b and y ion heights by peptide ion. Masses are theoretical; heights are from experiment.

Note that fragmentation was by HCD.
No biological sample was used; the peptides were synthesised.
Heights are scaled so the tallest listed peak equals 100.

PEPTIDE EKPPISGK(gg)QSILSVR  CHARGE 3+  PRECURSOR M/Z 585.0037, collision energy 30
748.4332 : 100 [y13++]
474.3035 : 19 [y4]
674.4196 : 17 [y6]
699.9068 : 15 [y12++]
361.2194 : 8 [y3]
587.3875 : 8 [y5]
802.4781 : 8 [y7]
175.1190 : 3 [y1]
594.8384 : 3 [y10++]
740.4119 : 3 [b13++]
258.1448 : 2 [b2]
651.3804 : 2 [y11++]
1188.6696 : 2 [y10]
274.1874 : 1 [y2]
355.1976 : 1 [b3]
522.8116 : 1 [y8++]
551.3224 : 1 [y9++]
565.3344 : 1 [b5]
1101.6375 : 1 [y9]

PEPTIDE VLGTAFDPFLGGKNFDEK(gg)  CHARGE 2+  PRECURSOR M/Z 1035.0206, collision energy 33
1365.6797 : 100 [y11]
1008.4745 : 60 [y8]
261.1557 : 30 [y1]
213.1598 : 22 [b2]
1121.5586 : 22 [y9]
951.4531 : 21 [y7]
894.4316 : 15 [y6]
1480.7067 : 14 [y12]
270.1812 : 11 [b3]
371.2289 : 10 [b4]
704.3614 : 10 [b7]
1268.6270 : 10 [y10]
683.3435 : 9 [y11++]
766.3366 : 9 [y5]
390.1983 : 8 [y2]
505.2253 : 8 [y3]
652.2937 : 7 [y4]
1627.7751 : 7 [y13]
442.2660 : 6 [b5]
948.4825 : 4 [b9]
589.3344 : 3 [b6]
814.3912 : 3 [y13++]
1679.8428 : 3 [b16]
1698.8123 : 3 [y14]

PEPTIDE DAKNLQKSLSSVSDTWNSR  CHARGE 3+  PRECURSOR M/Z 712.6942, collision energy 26
865.3799 : 100 [y7]
1138.5123 : 36 [y10]
778.3478 : 25 [y6]
1051.4803 : 25 [y9]
663.3209 : 23 [y5]
964.4483 : 19 [y8]
562.2732 : 14 [y4]
543.3011 : 9 [b10++]
636.3513 : 9 [b12++]
376.1939 : 8 [y3]
679.8674 : 8 [b13++]
798.4468 : 7 [b7]
885.4789 : 7 [b8]
187.0713 : 6 [b2]
499.7851 : 6 [b9++]
586.8171 : 6 [b11++]
911.4581 : 6 [y16++]
998.5629 : 6 [b9]
315.1663 : 5 [b3]
737.3808 : 4 [b14++]
1085.5950 : 4 [b10]
1251.5964 : 4 [y11]
175.1190 : 3 [y1]
569.7598 : 3 [y10++]
787.9047 : 3 [b15++]
975.5056 : 3 [y17++]
1172.6270 : 3 [b11]
1338.6284 : 3 [y12]
262.1510 : 2 [y2]
433.1936 : 2 [y7++]

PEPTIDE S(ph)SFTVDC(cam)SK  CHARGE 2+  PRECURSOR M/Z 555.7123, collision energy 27
709.3185 : 100 [y6]
509.2024 : 21 [y4]
608.2708 : 19 [y5]
856.3869 : 14 [y7]
394.1755 : 7 [y3]
402.1061 : 6 [b3]
428.6971 : 6 [y7++]
943.4189 : 4 [y8]
234.1448 : 3 [y2]
255.0377 : 3 [b2]
147.1128 : 2 [y1]
503.1537 : 2 [b4]
355.1629 : 1 [y6++]

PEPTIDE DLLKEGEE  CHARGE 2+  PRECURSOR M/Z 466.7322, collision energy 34
704.3461 : 100 [y6]
591.2620 : 63 [y5]
229.1183 : 62 [b2]
148.0604 : 58 [y1]
463.1671 : 16 [y4]
599.3399 : 5 [b5]
656.3614 : 5 [b6]
277.1030 : 4 [y2]
342.2024 : 4 [b3]
785.4039 : 3 [b7]
334.1245 : 2 [y3]
352.6767 : 2 [y6++]

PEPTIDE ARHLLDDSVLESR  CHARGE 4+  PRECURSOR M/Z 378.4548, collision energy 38
262.1510 : 100 [y2]
391.1936 : 88 [y3]
365.2044 : 77 [b3]
478.2885 : 76 [b4]
504.2776 : 66 [y4]
175.1190 : 58 [y1]
353.7034 : 39 [b6++]
411.2169 : 38 [b7++]
821.4265 : 38 [b7]
228.1455 : 23 [b2]
706.3995 : 23 [b6]
591.3726 : 19 [b5]
239.6479 : 16 [b4++]
908.4584 : 12 [b8]
296.1899 : 10 [b5++]
454.7329 : 6 [b8++]
446.2334 : 5 [b12+++]
252.6425 : 4 [y4++]
603.3461 : 2 [y5]

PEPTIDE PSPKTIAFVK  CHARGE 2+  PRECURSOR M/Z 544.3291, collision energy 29
452.2867 : 100 [y8++]
903.5662 : 59 [y8]
495.8028 : 44 [y9++]
185.0921 : 41 [b2]
678.4185 : 40 [y6]
147.1128 : 35 [y1]
246.1812 : 14 [y2]
806.5134 : 12 [y7]
842.4771 : 10 [b8]
941.5455 : 8 [b9]
990.5983 : 8 [y9]
464.2867 : 7 [y4]
577.3708 : 7 [y5]
393.2496 : 6 [y3]
403.7604 : 6 [y7++]
695.4086 : 4 [b7]
410.2398 : 1 [b4]
421.7422 : 1 [b8++]

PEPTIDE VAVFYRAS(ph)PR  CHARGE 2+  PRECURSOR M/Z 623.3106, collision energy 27
272.1717 : 100 [y2]
538.2579 : 9 [y8++]
976.4401 : 9 [y7]
171.1128 : 8 [b2]
573.7764 : 7 [y9++]
175.1190 : 5 [y1]
270.1812 : 5 [b3]
736.4141 : 4 [b6]
829.3716 : 4 [y6]
488.7237 : 3 [y7++]
807.4512 : 3 [b7]
974.4495 : 3 [b8]
439.1701 : 2 [y3]
666.3083 : 2 [y5]
1075.5084 : 2 [y8]
510.2072 : 1 [y4]